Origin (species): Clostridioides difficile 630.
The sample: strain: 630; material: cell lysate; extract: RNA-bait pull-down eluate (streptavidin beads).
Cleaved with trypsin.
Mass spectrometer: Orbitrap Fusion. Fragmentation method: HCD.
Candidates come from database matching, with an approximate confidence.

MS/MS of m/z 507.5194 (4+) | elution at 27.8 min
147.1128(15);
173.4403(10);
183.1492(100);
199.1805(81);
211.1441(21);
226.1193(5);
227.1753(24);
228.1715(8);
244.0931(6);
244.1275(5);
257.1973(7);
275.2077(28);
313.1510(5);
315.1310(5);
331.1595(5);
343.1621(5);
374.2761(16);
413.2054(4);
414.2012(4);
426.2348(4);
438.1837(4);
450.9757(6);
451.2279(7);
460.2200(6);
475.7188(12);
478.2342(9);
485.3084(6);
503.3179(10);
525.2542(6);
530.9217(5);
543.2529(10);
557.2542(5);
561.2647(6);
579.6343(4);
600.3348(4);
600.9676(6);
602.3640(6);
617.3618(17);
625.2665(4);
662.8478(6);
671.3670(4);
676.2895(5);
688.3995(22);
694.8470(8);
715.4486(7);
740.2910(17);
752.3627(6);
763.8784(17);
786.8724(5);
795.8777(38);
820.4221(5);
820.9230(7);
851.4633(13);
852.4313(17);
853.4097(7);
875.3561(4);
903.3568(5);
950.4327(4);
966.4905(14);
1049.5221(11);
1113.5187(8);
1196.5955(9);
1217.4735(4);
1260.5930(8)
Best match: ILPISDKFM[Oxidation]DYANEVKK (0.99)
Formula: C92H147N21O28S
Theoretical neutral mass: 2026.0445 Da
Precursor error: +2.0 ppm
Intensity explained: 77%
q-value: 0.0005
Precursor neutral mass: 2026.048 Da
Stretches of unproven order: P3-I4
Matched peaks: y_1 (147.1128) | LP-CO internal (183.1492) | a_2 (199.1805) | LP internal (211.1441) | b_2 (227.1753) | VK internal (228.1715) | NE internal (244.0931) | DK internal (244.1275) | y_2-H2O (257.1973) | y_2 (275.2077) | SDK-H2O internal (313.1510) | ANE internal (315.1310) | SDK internal (331.1595) | NEV internal (343.1621) | y_3 (374.2761) | PISD internal (413.2054) | ANEV internal (414.2012) | y_7²⁺ (426.2348) | y_15⁴⁺ (450.9757) | y_15⁴⁺ M+1 (451.2279) | y_4-H2O (485.3084) | y_4 (503.3179) | y_13³⁺ (530.9217) | y_5-NH3 (600.3348) | y_15³⁺ (600.9676) | y_5 (617.3618) | y_11-CH4SO²⁺ (662.8478) | y_6-NH3 (671.3670) | y_6 (688.3995) | y_11²⁺ (694.8470) | y_12²⁺ (752.3627) | y_13-CH4SO²⁺ (763.8784) | y_13-H2O²⁺ (786.8724) | y_13²⁺ (795.8777) | y_7 (851.4633) | y_8 (966.4905) | y_9-CH4SO (1049.5221) | y_9 (1113.5187) | y_10-CH4SO (1196.5955) | y_10 (1260.5930)